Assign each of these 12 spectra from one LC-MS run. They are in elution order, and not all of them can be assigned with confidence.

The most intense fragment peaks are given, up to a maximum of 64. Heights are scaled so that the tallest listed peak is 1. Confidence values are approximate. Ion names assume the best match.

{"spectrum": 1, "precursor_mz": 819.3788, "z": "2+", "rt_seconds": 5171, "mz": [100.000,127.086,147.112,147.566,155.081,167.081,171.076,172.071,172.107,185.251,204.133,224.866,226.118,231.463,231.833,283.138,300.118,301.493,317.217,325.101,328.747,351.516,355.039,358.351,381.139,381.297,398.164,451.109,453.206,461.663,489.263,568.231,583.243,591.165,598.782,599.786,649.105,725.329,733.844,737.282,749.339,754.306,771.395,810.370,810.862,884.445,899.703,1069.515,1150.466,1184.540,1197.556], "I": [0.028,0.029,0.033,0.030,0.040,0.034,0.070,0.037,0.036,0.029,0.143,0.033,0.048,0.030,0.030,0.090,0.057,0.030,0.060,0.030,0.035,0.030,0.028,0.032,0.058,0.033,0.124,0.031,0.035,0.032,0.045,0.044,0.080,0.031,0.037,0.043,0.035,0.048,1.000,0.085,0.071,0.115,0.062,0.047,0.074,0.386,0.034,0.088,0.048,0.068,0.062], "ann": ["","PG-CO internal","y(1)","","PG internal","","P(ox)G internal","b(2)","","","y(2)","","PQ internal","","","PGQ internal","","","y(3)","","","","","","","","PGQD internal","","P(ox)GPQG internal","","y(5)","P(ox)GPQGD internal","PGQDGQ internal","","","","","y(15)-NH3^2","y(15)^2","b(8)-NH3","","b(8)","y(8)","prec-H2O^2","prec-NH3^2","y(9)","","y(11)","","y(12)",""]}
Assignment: GNPGQDGQP(ox)GPQGDIGK
Confidence in the match: 75%

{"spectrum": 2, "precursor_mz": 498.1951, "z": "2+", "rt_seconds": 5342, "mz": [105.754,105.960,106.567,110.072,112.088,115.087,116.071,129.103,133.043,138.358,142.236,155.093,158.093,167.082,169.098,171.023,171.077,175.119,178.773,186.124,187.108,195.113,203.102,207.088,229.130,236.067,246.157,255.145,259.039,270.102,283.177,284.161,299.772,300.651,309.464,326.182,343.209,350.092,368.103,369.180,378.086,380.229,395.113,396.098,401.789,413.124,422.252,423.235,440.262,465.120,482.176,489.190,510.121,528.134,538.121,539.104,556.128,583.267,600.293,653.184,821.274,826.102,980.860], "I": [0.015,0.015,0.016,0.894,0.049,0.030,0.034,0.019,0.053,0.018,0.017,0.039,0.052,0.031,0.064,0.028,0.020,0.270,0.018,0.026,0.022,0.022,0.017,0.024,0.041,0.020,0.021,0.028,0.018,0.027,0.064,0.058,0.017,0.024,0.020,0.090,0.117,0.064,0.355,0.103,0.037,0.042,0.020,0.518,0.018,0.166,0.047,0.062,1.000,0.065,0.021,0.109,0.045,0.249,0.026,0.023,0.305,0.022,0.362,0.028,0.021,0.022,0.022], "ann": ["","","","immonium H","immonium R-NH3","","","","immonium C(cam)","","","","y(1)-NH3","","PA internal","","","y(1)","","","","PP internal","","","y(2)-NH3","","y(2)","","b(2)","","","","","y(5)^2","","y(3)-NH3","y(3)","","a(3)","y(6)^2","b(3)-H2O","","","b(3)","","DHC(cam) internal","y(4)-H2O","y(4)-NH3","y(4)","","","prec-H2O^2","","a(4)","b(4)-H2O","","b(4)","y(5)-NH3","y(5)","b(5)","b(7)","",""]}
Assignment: C(pyrocam)DHC(cam)PPAR
Confidence in the match: 75%

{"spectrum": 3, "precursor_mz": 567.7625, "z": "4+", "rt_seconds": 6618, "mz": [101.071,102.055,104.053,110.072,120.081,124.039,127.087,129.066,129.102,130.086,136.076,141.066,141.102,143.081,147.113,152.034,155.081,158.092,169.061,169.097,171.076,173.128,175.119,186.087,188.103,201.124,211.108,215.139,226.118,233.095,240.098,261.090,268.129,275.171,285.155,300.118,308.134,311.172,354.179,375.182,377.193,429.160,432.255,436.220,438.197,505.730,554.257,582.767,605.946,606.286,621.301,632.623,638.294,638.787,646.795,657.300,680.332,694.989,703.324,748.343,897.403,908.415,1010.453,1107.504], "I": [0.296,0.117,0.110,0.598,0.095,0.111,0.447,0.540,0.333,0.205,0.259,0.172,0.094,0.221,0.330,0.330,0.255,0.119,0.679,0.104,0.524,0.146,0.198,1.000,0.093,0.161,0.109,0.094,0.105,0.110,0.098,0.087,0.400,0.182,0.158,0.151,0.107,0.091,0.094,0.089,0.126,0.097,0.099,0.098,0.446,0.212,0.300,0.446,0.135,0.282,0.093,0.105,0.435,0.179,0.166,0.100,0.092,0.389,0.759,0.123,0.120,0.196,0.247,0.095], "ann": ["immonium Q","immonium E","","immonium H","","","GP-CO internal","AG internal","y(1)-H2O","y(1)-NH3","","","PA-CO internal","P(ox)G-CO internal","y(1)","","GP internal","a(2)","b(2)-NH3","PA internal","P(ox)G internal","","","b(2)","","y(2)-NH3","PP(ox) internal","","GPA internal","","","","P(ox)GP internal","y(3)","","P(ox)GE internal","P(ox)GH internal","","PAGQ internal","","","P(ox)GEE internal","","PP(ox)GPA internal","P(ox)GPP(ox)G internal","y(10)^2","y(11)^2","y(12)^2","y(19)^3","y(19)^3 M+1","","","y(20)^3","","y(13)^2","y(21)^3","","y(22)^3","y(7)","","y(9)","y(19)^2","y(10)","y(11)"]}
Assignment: GQP(ox)GPP(ox)GPAGQQGPP(ox)GHP(ox)GEEGAK
Confidence in the match: 35%

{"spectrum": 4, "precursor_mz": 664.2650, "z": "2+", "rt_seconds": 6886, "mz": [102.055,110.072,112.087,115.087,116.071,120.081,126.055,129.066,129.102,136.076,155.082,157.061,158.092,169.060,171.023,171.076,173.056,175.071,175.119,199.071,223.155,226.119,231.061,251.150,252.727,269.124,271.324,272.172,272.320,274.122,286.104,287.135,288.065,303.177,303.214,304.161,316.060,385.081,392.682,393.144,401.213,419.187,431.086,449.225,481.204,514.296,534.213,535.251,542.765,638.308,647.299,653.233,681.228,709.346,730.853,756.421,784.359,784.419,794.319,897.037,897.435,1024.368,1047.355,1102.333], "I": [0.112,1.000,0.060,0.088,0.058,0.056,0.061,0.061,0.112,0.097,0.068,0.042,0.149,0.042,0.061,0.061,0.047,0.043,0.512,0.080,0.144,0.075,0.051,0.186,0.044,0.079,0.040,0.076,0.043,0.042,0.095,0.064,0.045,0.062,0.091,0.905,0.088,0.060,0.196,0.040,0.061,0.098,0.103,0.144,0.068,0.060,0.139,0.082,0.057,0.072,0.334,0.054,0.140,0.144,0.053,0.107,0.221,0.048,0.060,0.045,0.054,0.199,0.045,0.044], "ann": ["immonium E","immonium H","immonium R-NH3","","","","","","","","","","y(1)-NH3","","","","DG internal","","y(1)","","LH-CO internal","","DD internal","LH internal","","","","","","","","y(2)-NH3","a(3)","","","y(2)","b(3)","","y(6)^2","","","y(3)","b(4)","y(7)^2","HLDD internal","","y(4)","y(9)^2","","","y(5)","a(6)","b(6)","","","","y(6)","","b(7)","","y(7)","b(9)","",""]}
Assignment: C(pyrocam)DGDLHLDDER
Confidence in the match: 75%

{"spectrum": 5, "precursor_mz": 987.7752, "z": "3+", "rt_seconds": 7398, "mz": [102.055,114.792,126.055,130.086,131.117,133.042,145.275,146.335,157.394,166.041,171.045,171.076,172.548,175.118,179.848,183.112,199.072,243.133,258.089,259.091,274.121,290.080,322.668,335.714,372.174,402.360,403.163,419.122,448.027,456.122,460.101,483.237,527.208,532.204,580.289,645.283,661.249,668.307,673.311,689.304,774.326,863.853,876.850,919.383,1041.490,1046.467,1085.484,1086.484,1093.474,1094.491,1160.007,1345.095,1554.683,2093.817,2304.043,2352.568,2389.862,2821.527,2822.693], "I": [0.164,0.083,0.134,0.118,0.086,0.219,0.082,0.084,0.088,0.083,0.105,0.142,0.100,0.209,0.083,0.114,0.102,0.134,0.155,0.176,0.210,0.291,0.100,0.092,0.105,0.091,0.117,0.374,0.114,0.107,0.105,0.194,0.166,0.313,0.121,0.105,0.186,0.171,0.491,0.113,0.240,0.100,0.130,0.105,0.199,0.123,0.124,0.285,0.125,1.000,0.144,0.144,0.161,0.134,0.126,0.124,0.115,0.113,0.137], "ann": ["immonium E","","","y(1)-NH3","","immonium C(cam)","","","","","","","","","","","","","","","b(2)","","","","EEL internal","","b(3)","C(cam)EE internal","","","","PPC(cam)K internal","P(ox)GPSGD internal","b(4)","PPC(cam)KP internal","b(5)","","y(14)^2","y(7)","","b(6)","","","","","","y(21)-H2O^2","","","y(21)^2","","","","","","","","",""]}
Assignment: IC(cam)EELEP(ox)PPC(cam)KPC(cam)PP(ox)GPP(ox)GQP(ox)GPSGDK
Confidence in the match: 25%

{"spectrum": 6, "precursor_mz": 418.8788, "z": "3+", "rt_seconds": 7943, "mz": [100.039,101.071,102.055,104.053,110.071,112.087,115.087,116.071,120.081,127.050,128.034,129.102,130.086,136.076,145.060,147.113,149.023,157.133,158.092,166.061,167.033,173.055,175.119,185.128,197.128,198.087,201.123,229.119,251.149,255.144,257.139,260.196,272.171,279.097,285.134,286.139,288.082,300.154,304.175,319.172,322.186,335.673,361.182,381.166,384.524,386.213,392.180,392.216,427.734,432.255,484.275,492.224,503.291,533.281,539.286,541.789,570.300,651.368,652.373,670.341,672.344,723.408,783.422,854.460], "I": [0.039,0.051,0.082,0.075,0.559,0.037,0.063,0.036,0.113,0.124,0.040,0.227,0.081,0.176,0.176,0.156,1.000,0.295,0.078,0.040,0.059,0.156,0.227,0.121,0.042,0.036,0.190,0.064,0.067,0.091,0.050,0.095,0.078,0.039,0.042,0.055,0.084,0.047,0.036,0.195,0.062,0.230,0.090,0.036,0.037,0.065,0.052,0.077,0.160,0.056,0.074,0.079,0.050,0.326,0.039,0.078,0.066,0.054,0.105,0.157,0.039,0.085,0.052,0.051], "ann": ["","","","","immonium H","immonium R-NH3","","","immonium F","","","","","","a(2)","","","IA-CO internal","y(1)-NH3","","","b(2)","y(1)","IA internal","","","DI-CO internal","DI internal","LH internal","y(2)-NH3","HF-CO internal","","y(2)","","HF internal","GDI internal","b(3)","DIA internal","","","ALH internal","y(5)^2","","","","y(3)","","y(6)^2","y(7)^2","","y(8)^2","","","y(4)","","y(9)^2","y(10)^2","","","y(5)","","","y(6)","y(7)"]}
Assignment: N(deam)GDIALHFNPR
Confidence in the match: 99%
PTMs: deamidation on N1; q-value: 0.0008; Order not fixed by the main ion series: none

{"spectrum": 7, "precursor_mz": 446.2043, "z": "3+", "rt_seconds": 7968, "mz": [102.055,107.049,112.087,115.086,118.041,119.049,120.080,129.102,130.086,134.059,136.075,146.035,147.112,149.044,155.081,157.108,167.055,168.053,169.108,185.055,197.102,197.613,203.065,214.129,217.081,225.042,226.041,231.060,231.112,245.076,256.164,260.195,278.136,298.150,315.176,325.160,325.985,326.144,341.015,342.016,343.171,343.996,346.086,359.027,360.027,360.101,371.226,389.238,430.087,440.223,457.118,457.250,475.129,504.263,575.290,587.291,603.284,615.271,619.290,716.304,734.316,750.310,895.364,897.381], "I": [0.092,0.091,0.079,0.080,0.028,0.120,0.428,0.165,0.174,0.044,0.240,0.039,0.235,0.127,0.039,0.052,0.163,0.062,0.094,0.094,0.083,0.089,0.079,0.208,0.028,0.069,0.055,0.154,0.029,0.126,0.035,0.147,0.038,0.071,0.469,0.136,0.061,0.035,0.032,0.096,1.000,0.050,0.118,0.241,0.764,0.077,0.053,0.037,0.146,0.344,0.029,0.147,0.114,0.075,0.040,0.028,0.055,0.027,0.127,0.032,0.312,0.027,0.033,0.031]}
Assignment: unassigned

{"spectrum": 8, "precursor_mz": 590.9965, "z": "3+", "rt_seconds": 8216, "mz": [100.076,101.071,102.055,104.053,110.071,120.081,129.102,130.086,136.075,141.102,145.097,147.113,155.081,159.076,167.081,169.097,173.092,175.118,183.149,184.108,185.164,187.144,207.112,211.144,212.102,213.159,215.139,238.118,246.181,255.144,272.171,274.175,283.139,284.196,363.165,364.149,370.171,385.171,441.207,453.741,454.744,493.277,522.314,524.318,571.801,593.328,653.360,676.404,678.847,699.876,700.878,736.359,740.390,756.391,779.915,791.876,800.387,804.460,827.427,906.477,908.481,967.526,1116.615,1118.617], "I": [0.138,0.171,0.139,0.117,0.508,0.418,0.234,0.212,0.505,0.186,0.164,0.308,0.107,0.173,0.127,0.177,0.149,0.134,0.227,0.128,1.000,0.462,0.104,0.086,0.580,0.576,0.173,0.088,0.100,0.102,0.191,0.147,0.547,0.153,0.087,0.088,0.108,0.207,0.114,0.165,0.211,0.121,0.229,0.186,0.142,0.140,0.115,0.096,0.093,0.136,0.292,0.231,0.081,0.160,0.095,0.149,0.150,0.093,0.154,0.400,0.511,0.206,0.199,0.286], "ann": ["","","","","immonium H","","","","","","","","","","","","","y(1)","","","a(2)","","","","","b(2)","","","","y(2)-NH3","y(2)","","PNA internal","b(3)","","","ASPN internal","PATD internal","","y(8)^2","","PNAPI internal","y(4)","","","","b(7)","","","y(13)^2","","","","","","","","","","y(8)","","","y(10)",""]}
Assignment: VIASPNAPIPATDIHPR isolated at M+2
Confidence in the match: 99%
PTMs: none; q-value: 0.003; Order not fixed by the main ion series: V1-I2, P5-A7, P8-I9, P10-D13, I14-H15

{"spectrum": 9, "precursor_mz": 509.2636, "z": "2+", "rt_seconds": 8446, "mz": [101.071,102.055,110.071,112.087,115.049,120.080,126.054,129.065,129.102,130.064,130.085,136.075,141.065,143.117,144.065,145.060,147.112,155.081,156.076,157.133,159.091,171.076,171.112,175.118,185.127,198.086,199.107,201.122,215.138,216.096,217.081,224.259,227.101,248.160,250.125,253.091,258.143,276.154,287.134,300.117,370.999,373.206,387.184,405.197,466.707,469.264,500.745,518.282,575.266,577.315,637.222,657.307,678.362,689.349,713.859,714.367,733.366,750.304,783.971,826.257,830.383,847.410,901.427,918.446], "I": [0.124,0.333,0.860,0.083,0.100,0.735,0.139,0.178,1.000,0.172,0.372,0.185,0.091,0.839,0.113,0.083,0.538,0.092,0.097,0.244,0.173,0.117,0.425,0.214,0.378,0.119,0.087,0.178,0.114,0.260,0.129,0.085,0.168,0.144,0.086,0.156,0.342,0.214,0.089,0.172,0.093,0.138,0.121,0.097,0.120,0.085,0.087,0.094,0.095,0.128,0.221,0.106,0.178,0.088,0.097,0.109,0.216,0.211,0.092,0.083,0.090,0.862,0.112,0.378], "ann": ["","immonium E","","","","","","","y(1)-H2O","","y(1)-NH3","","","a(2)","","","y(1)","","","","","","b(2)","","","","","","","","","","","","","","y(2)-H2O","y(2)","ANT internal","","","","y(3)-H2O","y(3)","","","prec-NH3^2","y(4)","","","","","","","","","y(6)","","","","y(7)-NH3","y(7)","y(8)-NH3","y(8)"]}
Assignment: VANTNLEEK
Confidence in the match: 99%
PTMs: none; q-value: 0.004; Order not fixed by the main ion series: T4-N5

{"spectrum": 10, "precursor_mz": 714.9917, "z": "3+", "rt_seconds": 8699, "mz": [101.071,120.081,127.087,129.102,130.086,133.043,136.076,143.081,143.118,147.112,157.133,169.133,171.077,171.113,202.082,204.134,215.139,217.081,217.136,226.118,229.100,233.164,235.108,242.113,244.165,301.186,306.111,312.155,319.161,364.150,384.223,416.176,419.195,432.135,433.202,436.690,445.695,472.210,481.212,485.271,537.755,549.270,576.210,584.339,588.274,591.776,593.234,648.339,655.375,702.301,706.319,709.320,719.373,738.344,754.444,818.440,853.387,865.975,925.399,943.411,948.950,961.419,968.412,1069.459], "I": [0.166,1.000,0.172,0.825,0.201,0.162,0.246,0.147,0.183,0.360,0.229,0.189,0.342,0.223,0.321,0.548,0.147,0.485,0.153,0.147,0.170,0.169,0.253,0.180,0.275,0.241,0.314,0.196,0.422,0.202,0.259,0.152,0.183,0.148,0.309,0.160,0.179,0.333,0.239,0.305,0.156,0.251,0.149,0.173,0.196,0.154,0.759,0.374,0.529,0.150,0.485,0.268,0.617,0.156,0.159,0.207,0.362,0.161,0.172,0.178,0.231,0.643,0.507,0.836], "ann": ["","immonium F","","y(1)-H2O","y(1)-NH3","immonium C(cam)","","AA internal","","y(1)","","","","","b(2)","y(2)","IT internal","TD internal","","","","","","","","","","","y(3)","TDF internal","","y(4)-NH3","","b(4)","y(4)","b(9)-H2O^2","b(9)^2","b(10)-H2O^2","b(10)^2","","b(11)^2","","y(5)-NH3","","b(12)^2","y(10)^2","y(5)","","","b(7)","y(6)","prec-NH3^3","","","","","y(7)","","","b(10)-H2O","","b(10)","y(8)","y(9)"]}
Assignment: NSDDKAASTAITDFLC(cam)NN(deam)GK
Confidence in the match: 99%
PTMs: carbamidomethylation on C16 and deamidation on N18; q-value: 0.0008; Order not fixed by the main ion series: N1-S2, K5-A7, S8-T9

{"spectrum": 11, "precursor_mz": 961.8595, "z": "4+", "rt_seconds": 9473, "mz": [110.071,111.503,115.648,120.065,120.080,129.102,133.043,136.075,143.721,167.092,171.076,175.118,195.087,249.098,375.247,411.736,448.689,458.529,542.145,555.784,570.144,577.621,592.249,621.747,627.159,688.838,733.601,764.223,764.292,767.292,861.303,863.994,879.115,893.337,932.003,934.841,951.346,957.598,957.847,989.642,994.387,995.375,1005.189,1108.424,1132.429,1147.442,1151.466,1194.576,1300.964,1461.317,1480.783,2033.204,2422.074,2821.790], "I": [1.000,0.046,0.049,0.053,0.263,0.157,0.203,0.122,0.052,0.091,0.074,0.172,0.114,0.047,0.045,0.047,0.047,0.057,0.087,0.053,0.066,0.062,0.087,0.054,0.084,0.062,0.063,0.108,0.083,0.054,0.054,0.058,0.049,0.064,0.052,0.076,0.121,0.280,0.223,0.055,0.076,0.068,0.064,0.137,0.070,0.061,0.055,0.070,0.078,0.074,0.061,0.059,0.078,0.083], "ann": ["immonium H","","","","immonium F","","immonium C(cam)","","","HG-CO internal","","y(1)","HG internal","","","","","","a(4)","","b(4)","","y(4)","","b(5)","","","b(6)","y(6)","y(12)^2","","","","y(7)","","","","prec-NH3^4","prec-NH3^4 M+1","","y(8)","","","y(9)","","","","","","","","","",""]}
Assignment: C(pyrocam)EC(cam)HGHASQC(cam)DKEHGFC(cam)LDC(cam)QHNTEGDQC(cam)ER
Confidence in the match: 40%

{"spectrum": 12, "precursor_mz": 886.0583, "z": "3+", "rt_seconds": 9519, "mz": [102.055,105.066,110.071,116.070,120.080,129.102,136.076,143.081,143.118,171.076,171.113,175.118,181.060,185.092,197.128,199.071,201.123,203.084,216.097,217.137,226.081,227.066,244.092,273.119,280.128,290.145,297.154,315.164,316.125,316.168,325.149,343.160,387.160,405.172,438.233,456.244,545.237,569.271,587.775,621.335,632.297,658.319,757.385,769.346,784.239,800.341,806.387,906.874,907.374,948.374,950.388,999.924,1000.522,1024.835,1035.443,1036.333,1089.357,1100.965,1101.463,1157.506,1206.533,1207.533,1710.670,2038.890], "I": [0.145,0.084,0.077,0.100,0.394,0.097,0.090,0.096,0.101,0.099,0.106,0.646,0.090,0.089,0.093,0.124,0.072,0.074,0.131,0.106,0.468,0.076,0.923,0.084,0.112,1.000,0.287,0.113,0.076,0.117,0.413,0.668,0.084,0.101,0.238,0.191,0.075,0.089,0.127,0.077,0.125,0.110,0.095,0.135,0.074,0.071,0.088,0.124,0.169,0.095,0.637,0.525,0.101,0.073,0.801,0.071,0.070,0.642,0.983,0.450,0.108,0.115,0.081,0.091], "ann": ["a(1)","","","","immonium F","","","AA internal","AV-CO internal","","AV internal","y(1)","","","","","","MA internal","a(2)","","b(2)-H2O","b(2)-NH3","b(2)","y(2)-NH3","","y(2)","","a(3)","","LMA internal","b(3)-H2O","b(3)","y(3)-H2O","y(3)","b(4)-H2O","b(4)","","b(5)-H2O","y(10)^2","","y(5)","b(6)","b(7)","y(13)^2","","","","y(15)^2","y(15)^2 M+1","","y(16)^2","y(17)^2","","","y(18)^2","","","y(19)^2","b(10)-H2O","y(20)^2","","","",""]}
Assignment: ENVLMAVSC(cam)DTFDAAREDINN(deam)DR
Confidence in the match: 98%
PTMs: carbamidomethylation on C9 and deamidation on N21; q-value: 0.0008; Order not fixed by the main ion series: E1-N2, C9-D10, T11-D13, A14-D18, I19-N20

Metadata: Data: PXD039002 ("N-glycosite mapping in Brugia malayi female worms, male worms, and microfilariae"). The sample comes from Brugia malayi. The study maps N-linked glycosylation sites across the proteome of the filarial parasite Brugia malayi at three host stages: adult female worms, adult male worms and microfilariae. Tryptic peptides were deglycosylated with PNGase F in 18O water, either without enrichment (total) or after Fbs1-GYR enrichment of N-glycopeptides. Each stage sample was a pooled lysate analysed in technical triplicate. Conditions of this sample: material: whole worms; time: adult male; treatment: PNGase F deglycosylation in 18O water; extract: total tryptic peptides (no enrichment). Protease: trypsin. Run on Q Exactive.